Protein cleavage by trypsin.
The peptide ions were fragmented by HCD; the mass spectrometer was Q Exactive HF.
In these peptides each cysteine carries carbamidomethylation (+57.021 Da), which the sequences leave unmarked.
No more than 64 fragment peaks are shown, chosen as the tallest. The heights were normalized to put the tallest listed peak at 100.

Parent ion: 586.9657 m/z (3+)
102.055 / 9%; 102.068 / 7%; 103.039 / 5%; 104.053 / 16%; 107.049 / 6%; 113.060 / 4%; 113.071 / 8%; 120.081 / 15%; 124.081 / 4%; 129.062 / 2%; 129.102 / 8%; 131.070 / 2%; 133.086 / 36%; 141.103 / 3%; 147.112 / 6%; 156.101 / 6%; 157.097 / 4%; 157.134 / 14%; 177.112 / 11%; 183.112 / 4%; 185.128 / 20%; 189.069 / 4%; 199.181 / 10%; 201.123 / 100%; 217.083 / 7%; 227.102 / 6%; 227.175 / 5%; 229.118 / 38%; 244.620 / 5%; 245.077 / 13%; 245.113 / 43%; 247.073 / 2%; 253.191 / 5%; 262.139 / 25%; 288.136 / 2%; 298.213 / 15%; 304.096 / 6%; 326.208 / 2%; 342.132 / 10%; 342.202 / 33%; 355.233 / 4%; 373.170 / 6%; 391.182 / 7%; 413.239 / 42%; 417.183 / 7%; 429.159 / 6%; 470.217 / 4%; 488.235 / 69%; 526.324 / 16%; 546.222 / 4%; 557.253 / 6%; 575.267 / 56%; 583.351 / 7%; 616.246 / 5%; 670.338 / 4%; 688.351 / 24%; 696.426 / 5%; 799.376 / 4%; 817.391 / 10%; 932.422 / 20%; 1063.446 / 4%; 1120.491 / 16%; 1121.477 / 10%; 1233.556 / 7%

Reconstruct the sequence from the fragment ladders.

The precursor ion (m/z 586.9657, charge 3+) has a neutral mass of 1757.875 Da.

y series, reading in from the C-terminus, initial value water plus a proton (19.018):
y1 147.112: +128.094 = K
y2 262.139: +115.027 = D
y3 391.182: +129.043 = E
y4 488.235: +97.053 = P
y5 575.267: +87.032 = S
y6 688.351: +113.084 = L/I
y7 817.391: +129.040 = E
y8 932.422: +115.031 = D
y10 1120.491: +188.069 = a gap that may be G + M, or S + T (this step gives no order)
y11 1233.556: +113.065 = L/I
Last y -> MH+ (whole peptide): 525.33 = a gap, not read here

Take a proton (1.007) as the start and read the b series from the N-terminus:
b2 229.118: +228.111 = a gap that may be D + L/I, or E + V, or M + P (this step gives no order)
b3 342.202: +113.084 = L/I
b4 413.239: +71.037 = A
b5 526.324: +113.085 = L/I
b7 696.426: +170.102 = a gap that may be A + V, or G + L/I (this step gives no order)

b 696.426 plus y 1120.491 differs from the neutral mass plus two protons by 57.03 = G
b 696.426 plus y 932.422 differs from the neutral mass plus two protons by 131.04 = M

Combined: [gap 228.111]LALLGMDELSPEDK. These steps give only the mass of each gap. Any L could be I.

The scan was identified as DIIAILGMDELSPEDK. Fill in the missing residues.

- DI: calculated 228.111, observed 228.111
Whole peptide: calculated 1757.876 Da, measured 1757.875.

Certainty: 99%
Annotation: 147.112 [y1], 262.139 [y2], 391.182 [y3], 488.235 [y4], 244.620 [y4++], 575.267 [y5], 288.136 [y5++], 688.351 [y6], 817.391 [y7], 932.422 [y8], 1120.491 [y10], 1233.556 [y11], 229.118 [b2], 342.202 [b3], 413.239 [b4], 526.324 [b5], 696.426 [b7], 129.102 [y1-H2O], 245.113 [y2-NH3], 373.170 [y3-H2O], 557.253 [y5-H2O], 670.338 [y6-H2O], 799.376 [y7-H2O], 201.123 [a2], 157.134 [internal IA-CO], 185.128 [internal IA], 189.069 [internal GM], 199.181 [internal II-CO], 217.083 [internal DE-CO], 227.102 [internal PE], 227.175 [internal II], 245.077 [internal DE], 247.073 [internal MD], 298.213 [internal IIA], 304.096 [internal GMD], 342.132 [internal PED], 355.233 [internal AILG], 417.183 [internal LGMD], 429.159 [internal SPED], 102.055 [imm. E], 104.053 [imm. M]